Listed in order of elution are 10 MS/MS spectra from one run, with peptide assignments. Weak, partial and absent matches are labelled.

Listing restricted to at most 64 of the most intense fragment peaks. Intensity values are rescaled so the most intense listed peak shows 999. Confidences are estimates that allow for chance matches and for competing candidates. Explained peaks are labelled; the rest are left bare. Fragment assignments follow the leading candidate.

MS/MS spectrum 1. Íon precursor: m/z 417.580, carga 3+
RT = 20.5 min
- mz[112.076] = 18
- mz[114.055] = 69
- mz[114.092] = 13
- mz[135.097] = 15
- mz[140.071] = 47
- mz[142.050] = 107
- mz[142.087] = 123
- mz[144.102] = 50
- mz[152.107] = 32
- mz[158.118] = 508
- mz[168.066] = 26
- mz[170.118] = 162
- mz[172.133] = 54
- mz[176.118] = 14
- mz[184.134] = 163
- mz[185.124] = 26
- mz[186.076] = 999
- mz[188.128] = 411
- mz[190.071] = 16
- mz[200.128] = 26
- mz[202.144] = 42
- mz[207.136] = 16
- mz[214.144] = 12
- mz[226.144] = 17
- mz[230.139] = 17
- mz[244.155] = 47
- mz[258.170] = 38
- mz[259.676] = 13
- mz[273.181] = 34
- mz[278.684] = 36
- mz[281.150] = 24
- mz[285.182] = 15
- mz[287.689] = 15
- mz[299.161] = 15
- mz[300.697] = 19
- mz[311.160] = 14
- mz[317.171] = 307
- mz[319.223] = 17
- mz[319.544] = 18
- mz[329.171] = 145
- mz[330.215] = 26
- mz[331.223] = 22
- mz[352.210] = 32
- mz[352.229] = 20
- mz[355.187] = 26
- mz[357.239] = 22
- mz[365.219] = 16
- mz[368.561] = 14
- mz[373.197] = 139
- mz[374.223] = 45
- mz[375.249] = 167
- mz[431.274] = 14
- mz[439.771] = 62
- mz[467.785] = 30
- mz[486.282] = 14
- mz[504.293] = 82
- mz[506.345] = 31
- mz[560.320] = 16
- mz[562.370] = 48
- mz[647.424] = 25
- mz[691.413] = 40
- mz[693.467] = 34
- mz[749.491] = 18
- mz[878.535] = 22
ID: unknown

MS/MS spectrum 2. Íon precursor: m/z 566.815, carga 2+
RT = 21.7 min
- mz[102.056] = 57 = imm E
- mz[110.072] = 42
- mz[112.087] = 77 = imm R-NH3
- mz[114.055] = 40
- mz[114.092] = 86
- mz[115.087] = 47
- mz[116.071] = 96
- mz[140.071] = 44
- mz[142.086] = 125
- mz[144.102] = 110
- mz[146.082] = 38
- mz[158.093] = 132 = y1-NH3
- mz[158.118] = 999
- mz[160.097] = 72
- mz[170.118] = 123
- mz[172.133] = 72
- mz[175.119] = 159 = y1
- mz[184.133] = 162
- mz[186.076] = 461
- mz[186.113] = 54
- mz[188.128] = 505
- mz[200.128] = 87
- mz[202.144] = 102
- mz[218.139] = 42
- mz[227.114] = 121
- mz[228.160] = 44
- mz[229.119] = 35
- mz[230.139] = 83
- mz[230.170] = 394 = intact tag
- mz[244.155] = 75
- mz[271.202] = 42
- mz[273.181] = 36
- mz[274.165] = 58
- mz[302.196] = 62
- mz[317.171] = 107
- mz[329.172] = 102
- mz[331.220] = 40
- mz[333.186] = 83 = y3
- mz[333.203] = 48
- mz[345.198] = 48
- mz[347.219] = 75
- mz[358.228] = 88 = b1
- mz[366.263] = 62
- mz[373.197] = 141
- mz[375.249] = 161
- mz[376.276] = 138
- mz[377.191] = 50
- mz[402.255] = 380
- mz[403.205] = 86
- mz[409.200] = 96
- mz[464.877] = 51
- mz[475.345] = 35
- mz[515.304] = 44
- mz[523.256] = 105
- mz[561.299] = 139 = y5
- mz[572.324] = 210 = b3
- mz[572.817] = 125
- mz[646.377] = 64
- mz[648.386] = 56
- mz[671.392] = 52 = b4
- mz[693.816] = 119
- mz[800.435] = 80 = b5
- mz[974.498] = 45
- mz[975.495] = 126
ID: (+229.16)-QVDVETGR
Assignment confidence: strong

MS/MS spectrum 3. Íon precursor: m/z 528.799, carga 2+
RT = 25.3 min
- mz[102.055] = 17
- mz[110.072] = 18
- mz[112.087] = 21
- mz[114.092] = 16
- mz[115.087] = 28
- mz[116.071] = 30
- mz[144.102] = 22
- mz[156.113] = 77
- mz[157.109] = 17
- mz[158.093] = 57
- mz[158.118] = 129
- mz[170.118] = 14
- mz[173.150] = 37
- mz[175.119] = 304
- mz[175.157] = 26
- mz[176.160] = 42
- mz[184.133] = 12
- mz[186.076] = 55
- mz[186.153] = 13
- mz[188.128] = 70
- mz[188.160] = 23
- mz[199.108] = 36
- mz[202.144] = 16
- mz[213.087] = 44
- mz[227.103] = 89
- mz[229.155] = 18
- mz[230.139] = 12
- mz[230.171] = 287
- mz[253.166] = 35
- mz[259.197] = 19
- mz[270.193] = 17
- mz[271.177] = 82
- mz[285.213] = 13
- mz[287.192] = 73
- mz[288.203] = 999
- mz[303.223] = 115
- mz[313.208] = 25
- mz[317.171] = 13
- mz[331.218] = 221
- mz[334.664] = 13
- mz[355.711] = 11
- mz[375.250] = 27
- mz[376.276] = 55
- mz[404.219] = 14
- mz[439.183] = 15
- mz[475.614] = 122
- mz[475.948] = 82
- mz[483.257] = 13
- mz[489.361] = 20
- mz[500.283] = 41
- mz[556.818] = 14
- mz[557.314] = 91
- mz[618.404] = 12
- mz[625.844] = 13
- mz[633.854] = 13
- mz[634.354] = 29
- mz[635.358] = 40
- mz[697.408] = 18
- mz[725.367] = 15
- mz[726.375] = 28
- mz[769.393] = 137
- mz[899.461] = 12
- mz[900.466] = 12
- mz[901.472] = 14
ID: unidentified

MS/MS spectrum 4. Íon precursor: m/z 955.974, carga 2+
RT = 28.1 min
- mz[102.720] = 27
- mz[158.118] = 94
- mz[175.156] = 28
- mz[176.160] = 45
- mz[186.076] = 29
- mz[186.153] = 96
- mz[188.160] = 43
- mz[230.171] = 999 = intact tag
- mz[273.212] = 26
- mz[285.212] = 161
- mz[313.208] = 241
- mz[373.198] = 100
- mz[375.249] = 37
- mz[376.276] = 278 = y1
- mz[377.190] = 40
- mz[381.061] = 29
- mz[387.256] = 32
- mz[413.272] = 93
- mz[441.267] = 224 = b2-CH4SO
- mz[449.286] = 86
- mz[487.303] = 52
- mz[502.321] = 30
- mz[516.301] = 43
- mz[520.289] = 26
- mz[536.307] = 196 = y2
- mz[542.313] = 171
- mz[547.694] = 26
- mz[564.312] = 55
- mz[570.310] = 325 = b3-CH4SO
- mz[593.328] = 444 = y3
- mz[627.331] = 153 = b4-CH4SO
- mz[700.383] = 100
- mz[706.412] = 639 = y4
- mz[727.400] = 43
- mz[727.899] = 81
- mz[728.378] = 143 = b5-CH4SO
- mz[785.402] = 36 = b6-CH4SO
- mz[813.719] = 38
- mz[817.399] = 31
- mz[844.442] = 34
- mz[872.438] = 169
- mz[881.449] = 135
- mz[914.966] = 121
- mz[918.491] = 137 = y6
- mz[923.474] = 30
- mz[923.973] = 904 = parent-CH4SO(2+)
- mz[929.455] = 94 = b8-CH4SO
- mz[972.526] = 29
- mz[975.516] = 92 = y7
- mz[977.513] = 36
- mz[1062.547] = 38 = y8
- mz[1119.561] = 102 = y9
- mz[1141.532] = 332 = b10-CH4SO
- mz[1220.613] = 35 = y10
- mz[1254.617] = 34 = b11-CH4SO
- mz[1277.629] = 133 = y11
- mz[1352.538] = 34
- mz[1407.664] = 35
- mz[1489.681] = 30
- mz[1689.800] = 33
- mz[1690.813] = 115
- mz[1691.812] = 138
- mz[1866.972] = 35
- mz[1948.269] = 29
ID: (+229.16)-M(+15.99)QEGTGSGPDIGC(+57.02)K(+229.16)
Assignment confidence: very strong

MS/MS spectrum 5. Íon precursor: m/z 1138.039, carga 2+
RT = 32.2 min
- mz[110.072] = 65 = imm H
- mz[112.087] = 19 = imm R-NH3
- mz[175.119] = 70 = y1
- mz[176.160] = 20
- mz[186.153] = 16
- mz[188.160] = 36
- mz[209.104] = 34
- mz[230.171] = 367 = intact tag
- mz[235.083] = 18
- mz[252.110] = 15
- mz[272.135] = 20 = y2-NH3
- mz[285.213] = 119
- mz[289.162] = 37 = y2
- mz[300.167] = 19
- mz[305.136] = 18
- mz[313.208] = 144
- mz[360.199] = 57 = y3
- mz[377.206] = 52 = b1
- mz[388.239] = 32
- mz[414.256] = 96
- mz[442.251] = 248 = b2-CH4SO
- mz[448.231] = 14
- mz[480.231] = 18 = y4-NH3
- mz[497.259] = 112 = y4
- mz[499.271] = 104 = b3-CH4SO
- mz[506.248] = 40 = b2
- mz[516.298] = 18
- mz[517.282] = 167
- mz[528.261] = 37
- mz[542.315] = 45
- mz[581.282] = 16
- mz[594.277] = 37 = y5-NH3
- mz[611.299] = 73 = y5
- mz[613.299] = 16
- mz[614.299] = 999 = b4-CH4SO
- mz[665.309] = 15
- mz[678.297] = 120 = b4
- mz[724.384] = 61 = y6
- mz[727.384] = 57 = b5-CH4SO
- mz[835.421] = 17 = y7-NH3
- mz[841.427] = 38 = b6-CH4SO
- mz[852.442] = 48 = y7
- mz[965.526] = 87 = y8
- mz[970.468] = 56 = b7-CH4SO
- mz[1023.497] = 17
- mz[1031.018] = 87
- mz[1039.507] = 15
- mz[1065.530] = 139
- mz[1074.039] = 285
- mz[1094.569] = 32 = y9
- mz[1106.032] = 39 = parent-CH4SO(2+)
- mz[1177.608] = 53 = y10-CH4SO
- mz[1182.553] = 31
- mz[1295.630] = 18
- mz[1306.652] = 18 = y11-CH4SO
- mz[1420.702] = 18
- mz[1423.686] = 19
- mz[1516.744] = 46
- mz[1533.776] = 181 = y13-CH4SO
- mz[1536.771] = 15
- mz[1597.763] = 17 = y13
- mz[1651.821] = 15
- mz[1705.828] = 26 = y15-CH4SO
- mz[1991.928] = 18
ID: (+229.16)-M(+15.99)EGDLNEM(+15.99)EIQLNHANR
Assignment confidence: very strong

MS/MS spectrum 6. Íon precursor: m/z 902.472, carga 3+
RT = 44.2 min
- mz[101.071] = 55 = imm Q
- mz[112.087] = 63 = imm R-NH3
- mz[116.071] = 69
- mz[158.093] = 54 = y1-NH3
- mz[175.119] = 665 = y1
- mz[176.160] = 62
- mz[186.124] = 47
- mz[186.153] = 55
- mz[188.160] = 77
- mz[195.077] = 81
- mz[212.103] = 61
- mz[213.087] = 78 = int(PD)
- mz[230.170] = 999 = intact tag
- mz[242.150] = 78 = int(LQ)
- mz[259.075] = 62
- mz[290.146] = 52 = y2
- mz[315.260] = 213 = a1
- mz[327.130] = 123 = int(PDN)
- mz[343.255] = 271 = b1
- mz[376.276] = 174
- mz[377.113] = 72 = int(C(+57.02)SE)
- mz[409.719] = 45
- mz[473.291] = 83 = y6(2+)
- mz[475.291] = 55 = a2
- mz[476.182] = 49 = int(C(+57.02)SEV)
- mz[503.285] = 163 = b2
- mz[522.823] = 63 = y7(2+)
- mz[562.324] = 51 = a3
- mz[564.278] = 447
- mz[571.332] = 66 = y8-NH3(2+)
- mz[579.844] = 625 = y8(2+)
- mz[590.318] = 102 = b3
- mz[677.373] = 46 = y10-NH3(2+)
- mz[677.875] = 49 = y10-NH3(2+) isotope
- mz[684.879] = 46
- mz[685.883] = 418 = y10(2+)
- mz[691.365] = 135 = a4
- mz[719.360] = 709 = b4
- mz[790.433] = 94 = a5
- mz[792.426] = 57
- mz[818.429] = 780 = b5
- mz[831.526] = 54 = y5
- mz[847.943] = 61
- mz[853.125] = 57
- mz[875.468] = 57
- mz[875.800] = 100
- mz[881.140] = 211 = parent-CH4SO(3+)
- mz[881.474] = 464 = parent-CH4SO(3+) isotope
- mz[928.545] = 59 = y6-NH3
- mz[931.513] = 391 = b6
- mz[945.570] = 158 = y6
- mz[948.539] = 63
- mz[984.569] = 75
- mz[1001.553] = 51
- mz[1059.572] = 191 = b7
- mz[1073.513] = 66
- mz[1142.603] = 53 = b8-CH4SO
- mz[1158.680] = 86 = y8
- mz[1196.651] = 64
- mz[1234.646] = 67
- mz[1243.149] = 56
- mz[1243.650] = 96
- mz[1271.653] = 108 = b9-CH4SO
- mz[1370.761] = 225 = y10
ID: (+229.16)-IC(+57.02)SEVLQM(+15.99)EPDNVNALK(+229.16)DR
Assignment confidence: very strong

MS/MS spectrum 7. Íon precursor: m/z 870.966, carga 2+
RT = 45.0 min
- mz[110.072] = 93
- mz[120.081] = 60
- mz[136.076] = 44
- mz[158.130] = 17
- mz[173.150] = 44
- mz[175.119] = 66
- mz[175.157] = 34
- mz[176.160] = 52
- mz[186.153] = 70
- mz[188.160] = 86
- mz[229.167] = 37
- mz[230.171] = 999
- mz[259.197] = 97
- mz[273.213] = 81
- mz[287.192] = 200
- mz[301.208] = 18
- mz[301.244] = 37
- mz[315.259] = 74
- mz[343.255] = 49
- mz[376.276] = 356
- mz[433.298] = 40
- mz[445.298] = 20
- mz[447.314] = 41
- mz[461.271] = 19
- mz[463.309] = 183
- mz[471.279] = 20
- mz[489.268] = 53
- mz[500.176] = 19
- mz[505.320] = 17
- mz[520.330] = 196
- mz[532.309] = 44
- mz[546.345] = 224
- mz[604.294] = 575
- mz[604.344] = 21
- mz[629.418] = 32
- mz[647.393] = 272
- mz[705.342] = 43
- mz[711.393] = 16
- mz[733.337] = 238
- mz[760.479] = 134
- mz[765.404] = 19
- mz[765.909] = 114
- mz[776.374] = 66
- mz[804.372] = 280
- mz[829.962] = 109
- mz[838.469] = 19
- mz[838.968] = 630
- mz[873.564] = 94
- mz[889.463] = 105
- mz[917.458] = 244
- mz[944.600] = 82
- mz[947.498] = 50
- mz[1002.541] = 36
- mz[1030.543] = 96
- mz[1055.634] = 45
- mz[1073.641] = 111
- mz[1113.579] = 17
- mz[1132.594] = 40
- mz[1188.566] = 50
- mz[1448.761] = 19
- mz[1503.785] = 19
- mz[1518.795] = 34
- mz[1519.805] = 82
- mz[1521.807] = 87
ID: unassigned

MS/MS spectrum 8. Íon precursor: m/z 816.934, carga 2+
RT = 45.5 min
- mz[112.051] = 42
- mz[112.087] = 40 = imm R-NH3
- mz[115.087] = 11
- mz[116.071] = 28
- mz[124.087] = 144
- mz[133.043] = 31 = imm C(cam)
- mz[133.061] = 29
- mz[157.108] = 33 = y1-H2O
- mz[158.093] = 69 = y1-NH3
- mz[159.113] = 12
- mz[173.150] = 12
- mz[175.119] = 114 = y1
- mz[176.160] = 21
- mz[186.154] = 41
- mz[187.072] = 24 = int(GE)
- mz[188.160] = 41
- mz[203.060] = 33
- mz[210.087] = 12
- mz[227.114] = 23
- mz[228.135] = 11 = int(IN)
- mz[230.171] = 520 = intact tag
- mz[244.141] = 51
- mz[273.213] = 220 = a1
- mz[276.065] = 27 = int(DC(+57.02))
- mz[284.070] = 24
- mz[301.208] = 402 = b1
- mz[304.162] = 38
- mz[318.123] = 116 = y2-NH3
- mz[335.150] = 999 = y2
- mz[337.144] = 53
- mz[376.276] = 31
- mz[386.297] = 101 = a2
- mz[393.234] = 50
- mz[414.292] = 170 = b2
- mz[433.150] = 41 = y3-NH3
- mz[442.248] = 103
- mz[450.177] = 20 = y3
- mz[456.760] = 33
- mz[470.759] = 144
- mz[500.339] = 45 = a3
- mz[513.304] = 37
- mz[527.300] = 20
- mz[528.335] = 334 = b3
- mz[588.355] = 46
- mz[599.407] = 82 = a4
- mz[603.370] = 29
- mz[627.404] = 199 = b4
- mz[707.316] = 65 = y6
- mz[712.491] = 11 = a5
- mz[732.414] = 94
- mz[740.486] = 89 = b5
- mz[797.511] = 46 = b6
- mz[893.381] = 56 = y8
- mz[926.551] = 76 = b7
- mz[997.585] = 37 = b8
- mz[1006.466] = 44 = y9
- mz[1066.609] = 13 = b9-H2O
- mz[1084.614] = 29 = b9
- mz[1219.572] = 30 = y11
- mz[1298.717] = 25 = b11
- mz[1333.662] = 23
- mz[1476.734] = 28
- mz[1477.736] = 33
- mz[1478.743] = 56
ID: (+229.16)-AINVLGEASVDC(+57.02)R
Assignment confidence: very strong

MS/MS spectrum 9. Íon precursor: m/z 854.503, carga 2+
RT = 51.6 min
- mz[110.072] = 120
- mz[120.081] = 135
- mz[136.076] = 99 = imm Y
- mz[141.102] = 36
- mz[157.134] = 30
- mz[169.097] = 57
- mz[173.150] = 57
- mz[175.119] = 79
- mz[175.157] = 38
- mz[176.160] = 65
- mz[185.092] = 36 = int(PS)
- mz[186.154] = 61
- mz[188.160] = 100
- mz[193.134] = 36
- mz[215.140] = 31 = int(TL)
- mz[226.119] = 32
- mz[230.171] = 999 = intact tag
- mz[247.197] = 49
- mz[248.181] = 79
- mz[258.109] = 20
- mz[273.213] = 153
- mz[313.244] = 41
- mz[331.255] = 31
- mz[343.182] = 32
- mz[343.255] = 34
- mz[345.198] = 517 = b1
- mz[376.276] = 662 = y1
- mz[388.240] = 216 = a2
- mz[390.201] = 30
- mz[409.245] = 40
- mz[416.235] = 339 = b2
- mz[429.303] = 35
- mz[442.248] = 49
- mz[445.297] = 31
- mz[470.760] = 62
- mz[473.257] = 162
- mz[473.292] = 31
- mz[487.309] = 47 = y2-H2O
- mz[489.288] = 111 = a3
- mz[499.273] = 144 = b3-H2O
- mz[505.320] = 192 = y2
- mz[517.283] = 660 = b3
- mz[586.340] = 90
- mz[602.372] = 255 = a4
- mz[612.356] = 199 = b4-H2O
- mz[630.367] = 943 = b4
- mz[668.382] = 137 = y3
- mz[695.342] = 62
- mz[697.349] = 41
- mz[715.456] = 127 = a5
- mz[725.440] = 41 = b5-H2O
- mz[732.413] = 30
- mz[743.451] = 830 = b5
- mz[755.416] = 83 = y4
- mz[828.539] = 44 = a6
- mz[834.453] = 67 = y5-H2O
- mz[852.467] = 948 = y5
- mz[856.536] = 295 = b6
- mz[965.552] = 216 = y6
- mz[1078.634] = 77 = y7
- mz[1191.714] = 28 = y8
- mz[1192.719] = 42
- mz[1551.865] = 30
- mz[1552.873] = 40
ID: (+229.16)-DATLLLPSYEK(+229.16)
Assignment confidence: very strong

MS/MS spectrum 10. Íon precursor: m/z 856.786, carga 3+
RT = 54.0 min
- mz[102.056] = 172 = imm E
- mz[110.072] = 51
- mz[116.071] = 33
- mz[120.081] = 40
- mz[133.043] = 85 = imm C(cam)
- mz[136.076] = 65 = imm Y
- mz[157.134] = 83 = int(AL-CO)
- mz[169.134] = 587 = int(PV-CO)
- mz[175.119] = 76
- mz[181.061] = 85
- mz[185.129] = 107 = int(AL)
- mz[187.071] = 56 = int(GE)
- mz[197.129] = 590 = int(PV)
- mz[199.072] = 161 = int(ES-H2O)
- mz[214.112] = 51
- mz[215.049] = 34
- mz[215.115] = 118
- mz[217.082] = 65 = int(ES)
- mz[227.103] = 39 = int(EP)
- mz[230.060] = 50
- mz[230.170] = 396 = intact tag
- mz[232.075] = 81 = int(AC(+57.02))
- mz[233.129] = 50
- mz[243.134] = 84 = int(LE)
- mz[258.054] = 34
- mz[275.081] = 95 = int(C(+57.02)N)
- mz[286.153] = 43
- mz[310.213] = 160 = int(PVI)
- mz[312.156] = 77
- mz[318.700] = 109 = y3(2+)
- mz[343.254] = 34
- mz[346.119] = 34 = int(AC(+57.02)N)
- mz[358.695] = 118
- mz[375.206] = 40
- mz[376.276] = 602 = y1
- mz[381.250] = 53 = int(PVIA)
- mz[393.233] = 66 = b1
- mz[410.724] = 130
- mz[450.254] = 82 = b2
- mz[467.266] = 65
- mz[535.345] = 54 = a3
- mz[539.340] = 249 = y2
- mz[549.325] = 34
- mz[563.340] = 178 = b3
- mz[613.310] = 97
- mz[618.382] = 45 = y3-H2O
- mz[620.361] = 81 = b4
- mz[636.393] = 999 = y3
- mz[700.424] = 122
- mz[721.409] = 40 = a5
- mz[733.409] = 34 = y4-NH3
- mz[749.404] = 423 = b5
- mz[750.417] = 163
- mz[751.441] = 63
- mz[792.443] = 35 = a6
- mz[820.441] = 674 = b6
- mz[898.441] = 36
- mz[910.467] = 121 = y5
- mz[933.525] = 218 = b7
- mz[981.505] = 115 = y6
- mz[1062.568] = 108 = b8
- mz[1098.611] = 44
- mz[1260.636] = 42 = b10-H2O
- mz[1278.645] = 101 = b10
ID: (+229.16)-YGIGEALESEPVIAC(+57.02)NPYK(+229.16)
Assignment confidence: very strong

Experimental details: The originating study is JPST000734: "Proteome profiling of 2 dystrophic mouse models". Material from Mus musculus was analysed. Sample conditions: strain: C57BL/6 background; material: tibialis anterior muscle; health: mixed: healthy and Duchenne muscular dystrophy models; multiplexed genotypes: wild type, mdx, mdx52 (3 mice each); fraction: IEF fraction 37. The protein sample was treated with trypsin for digestion. MS2 spectra: HCD, acquired on Q Exactive.